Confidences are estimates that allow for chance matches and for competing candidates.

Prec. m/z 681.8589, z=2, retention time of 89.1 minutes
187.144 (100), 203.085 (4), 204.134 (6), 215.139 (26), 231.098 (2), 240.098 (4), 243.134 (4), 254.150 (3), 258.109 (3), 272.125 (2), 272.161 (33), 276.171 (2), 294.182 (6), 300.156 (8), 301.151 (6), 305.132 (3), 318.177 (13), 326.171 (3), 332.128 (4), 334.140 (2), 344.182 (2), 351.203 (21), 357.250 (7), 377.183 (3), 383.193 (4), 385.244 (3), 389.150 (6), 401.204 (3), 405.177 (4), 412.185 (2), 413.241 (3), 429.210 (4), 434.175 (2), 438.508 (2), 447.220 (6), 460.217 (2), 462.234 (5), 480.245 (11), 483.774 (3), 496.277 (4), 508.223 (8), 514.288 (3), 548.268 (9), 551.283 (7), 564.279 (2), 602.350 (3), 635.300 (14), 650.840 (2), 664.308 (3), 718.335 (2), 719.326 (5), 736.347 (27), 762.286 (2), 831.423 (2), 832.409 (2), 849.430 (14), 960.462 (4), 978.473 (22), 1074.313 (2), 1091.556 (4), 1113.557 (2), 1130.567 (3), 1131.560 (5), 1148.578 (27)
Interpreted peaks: 187.14 (a2), 204.13 (y2), 215.14 (b2), 231.10 (int TE), 243.13 (int IE), 254.15 (b3-H2O), 272.16 (b3), 300.16 (int GIE), 301.15 (y3-NH3), 318.18 (y3), 326.17 (int EIT-H2O), 344.18 (int EIT), 357.25 (a4), 385.24 (b4), 413.24 (int IGIE), 429.21 (y4-H2O), 447.22 (y4), 496.28 (b5-H2O), 514.29 (b5), 548.27 (y5), 635.30 (y6), 718.34 (y7-H2O), 719.33 (y7-NH3), 736.35 (y7), 831.42 (y8-H2O), 832.41 (y8-NH3), 849.43 (y8), 960.46 (y9-H2O), 978.47 (y9), 1091.56 (y10), 1130.57 (y11-H2O), 1131.56 (y11-NH3), 1148.58 (y11)
Best candidate: TIGIEITSTENGK
Estimated confidence: secure
Modifications: none; Theoretical neutral mass: 1361.7038 Da; Error: -0.4 ppm; Matched intensity: 74%; From protein: Phenylalanine--tRNA ligase beta subunit (pheT, Q8KEF9); Location: 652-664; Organism: Chlorobaculum tepidum; Observed mass: 1361.703 Da; Order taken from the database: T1-I2, G12-K13

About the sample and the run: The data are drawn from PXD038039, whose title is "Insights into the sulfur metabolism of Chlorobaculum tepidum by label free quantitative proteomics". The sample material stems from Chlorobaculum tepidum TLS. Conditions of this sample: material: whole cell lysate; time: 20 hours post incubation. Digestion protease: trypsin. Fragmentation method: HCD.